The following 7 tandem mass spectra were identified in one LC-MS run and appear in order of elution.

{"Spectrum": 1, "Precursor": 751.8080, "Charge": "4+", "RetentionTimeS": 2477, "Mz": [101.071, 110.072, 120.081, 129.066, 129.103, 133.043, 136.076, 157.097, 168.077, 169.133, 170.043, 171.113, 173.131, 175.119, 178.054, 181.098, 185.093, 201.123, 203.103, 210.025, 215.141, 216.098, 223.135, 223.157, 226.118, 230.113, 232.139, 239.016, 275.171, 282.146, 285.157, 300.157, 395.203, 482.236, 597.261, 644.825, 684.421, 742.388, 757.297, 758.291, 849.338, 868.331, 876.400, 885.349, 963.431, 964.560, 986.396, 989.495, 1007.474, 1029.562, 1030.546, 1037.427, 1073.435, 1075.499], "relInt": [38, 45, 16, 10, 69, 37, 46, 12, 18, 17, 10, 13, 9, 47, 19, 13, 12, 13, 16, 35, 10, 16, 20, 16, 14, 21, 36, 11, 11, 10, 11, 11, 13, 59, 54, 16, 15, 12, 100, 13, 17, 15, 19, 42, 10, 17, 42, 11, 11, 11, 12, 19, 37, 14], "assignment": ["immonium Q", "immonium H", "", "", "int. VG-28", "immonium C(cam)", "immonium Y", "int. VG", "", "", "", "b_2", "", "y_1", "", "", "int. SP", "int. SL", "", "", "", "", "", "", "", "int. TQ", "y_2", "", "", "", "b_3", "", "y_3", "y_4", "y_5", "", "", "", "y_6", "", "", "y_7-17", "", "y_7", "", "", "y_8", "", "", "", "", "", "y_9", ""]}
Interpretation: LGNNEAC[Carbamidomethyl]SSC[Carbamidomethyl]HC[Carbamidomethyl]SPVGSLSTQC[Carbamidomethyl]DSYGR picked at isotope +1
Reliability: highly likely, 85%
Lower-ranked matches: none close
PTMs: carbamidomethylation on C7, carbamidomethylation on C10, carbamidomethylation on C12 and carbamidomethylation on C22 | Protein: Laminin subunit gamma-1 (LAMC1, P11047) | Residues the ladder does not order: L1-G2, N4-L18

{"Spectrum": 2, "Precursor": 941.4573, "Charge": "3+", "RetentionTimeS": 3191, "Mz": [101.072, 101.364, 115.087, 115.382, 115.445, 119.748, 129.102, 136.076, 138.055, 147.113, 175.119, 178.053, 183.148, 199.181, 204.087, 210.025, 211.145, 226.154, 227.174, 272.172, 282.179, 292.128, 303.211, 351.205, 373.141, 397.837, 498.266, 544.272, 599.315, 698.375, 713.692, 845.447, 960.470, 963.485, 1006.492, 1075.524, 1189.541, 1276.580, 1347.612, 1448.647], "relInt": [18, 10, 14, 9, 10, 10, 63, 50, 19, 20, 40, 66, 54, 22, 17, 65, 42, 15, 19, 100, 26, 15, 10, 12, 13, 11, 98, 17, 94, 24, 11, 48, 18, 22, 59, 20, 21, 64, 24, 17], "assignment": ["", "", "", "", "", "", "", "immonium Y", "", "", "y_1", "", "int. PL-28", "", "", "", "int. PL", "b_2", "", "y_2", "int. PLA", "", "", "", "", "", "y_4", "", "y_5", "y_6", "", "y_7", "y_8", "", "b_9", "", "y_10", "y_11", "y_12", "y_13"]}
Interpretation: KPSTGSRYQ[Deamidated]PLASTASDNDFVTPEPR
Reliability: almost certain, 98%
Lower-ranked matches: none close
PTMs: deamidation on Q9 | Protein: Condensin complex subunit 1 (NCAPD2, Q15021) | Residues the ladder does not order: K1-P2, S3-Q9, P10-S13, D17-N18, P23-E24

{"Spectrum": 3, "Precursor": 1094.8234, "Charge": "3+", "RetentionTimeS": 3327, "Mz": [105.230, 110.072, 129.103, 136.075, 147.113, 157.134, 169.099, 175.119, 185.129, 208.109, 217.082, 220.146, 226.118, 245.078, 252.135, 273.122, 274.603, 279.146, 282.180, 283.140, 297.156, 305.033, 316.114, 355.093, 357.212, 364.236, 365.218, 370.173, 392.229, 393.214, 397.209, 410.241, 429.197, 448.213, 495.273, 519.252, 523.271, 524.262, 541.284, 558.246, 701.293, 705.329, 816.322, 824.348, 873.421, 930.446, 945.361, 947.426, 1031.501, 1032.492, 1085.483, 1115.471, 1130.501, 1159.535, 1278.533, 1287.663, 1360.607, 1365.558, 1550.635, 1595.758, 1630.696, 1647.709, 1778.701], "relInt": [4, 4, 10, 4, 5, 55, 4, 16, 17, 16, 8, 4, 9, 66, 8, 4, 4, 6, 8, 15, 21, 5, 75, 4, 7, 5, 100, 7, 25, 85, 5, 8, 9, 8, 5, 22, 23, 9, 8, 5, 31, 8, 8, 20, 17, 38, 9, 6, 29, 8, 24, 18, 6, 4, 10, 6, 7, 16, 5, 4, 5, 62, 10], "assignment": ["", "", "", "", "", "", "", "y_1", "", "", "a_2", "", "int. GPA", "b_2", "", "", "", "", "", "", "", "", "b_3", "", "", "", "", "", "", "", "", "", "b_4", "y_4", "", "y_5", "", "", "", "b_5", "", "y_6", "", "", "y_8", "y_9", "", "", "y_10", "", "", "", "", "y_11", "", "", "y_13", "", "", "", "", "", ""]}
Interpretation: DEALEDEDNKKDDGISFSNQTGPAWAGSER picked at isotope +1
Reliability: highly likely, 90%
Lower-ranked matches: none close
PTMs: none | Protein: Eukaryotic translation initiation factor 2 subunit 2 (EIF2S2, P20042) | Residues the ladder does not order: D1-E2, D6-F17, S18-N19, P23-A24, G27-E29

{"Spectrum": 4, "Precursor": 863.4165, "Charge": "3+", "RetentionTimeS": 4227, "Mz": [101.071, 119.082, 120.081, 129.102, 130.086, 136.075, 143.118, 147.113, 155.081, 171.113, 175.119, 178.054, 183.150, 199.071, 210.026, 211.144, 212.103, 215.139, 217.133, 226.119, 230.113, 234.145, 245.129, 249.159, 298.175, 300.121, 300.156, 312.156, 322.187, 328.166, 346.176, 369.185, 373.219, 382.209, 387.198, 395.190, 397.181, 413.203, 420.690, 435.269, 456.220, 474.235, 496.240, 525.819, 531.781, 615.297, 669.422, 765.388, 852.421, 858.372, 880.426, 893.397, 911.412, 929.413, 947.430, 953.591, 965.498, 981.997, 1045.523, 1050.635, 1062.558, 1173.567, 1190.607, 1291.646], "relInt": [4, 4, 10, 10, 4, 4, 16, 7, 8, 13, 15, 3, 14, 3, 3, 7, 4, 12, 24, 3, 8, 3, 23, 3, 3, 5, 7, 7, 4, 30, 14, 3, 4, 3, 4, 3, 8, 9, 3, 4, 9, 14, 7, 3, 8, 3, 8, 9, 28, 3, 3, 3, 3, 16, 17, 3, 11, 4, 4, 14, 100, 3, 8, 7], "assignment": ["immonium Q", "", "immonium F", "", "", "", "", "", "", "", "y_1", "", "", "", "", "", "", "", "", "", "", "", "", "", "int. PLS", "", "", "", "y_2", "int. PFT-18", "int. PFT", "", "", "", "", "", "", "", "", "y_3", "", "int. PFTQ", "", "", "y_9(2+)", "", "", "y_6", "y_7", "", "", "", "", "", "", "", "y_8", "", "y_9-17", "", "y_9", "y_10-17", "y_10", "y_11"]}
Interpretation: [Acetyl]-M[Oxidation]SEITTSSSAPFTQPLSSNEIFR
Reliability: highly likely, 90%
Lower-ranked matches: none close
PTMs: acetylation on the N-terminus and oxidation on M1 | Protein: DNA-directed RNA polymerase III subunit RPC3 (POLR3C, Q9BUI4) | Residues the ladder does not order: M1-F12, S18-E20

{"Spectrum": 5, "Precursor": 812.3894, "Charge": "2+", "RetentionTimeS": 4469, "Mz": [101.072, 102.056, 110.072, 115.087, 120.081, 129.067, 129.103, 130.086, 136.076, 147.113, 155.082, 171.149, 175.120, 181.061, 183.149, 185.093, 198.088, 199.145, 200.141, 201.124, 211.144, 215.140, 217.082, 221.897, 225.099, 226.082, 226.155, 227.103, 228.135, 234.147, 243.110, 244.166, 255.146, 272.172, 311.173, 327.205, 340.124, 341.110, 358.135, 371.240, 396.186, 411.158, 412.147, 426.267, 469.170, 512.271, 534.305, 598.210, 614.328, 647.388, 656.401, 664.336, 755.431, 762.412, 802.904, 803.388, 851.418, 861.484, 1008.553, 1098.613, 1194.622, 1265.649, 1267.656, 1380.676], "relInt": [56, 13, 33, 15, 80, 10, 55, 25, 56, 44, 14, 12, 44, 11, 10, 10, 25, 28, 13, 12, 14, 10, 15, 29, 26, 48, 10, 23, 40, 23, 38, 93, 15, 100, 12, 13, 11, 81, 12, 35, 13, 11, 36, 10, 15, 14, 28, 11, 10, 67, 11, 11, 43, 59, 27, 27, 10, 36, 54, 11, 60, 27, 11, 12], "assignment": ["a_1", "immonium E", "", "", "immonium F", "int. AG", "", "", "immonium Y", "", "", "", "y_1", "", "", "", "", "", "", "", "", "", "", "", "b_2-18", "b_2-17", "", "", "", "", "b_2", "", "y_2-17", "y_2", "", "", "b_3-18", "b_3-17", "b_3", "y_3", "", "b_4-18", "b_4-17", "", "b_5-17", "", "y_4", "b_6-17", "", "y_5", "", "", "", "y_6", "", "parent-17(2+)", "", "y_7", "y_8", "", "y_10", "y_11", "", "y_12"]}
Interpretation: QNDAGEFVDLYVPR picked at isotope +1
Reliability: highly likely, 90%
Lower-ranked matches: none close
PTMs: none | Protein: Small ribosomal subunit protein eS21 (RPS21, P63220) | Residues the ladder does not order: Q1-N2, G5-E6

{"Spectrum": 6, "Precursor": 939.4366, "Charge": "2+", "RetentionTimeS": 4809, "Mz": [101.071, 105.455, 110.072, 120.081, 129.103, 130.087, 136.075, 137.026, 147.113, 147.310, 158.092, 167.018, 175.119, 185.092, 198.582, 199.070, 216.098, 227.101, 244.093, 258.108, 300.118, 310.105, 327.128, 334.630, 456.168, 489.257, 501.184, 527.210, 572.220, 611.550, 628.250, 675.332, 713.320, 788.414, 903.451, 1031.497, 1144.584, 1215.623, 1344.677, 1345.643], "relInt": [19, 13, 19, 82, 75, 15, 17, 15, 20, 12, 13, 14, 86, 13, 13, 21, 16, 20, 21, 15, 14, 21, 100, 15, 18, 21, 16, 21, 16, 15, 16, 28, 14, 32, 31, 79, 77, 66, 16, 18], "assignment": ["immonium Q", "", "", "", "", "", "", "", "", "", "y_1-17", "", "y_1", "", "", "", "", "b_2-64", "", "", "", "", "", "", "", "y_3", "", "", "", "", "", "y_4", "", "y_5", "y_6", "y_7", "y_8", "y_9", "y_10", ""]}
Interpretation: [Acetyl]-M[Oxidation]TDQEAIQDLWQWR
Reliability: highly likely, 90%
Lower-ranked matches: none close
PTMs: acetylation on the N-terminus and oxidation on M1 | Protein: Nucleophosmin (NPM1, P06748) | Residues the ladder does not order: M1-Q4, Q12-W13

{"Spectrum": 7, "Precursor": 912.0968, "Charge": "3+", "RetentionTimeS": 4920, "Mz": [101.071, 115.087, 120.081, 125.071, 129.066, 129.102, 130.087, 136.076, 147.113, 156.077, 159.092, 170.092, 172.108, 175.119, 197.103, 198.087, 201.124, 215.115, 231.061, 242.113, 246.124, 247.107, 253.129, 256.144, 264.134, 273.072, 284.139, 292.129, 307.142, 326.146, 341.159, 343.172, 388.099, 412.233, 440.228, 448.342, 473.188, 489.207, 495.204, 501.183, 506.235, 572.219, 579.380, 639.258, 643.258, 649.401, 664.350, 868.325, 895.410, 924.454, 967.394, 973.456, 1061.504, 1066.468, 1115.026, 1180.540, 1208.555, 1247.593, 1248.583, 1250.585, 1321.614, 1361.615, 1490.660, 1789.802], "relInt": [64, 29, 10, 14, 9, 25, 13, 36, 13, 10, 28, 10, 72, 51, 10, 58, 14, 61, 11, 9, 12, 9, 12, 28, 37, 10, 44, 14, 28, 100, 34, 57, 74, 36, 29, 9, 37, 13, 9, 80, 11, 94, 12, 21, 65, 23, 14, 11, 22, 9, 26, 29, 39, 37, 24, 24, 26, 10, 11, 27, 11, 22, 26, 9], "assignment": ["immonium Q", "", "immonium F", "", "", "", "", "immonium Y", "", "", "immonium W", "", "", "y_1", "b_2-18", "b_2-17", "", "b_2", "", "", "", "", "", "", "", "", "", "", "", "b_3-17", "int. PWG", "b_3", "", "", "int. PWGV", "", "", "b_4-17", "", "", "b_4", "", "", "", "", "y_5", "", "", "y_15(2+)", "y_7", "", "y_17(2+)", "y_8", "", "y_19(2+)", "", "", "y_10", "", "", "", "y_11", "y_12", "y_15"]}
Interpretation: GR[Deamidated]QYPWGVAEVENGEHC[Carbamidomethyl]DFTILR
Reliability: almost certain, 98%
Lower-ranked matches: none close
PTMs: citrullination on R2 and carbamidomethylation on C17 | Protein: Septin-7 (SEPTIN7, Q16181) | Residues the ladder does not order: G1-R2, P5-W6, G7-V8, A9-V11, G14-E15, C17-D18, F19-L22

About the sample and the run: The biological source of the sample is Homo sapiens. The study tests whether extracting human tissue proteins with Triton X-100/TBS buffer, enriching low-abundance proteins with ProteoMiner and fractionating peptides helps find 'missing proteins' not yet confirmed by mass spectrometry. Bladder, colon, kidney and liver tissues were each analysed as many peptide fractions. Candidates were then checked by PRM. Sample conditions: material: colon tissue; method: LC-MS/MS, Q Exactive HF. Proteolysis: trypsin. Ions fragmented via HCD.